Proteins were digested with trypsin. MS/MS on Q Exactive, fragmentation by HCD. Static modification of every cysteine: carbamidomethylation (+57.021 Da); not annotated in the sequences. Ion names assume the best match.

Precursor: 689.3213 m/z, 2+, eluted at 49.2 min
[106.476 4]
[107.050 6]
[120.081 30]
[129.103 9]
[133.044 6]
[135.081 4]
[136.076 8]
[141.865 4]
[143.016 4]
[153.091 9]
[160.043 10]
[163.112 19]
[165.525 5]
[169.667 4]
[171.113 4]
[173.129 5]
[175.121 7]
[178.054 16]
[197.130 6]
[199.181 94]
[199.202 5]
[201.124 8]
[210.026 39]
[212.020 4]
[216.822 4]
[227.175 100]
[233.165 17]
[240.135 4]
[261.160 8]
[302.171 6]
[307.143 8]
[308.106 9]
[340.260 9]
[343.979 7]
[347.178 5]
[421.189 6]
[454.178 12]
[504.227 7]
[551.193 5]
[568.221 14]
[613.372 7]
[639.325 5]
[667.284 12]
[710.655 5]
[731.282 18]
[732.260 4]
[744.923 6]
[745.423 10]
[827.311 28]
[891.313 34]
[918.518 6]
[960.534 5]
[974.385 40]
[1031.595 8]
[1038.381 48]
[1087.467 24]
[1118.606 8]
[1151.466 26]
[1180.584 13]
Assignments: y2 (307.143) | y3 (454.178) | y4 (568.221) | y5 (731.282) | y6 (891.313) | y7 (1038.381) | y8 (1151.466) | b2 (227.175) | b3 (340.260) | y1-H2O (129.103) | y4-NH3 (551.193) | y5-CH4SO (667.284) | y6-CH4SO (827.311) | y7-CH4SO (974.385) | y8-CH4SO (1087.467) | a2 (199.181) | IF-CO internal (233.165) | IF internal (261.160) | FC internal (308.106) | IFC internal (421.189) | Imm-F (120.081) | Imm-C(cam) (133.044) | Imm-Y (136.076)
Likeliest peptide: ILIFCYNM[+15.9949]CK
Match probability: 99%
Calculated monoisotopic mass: 1376.6291 Da
Precursor error: -0.8 ppm
Explained intensity: 67%
Cleavages seen: 7 of 9
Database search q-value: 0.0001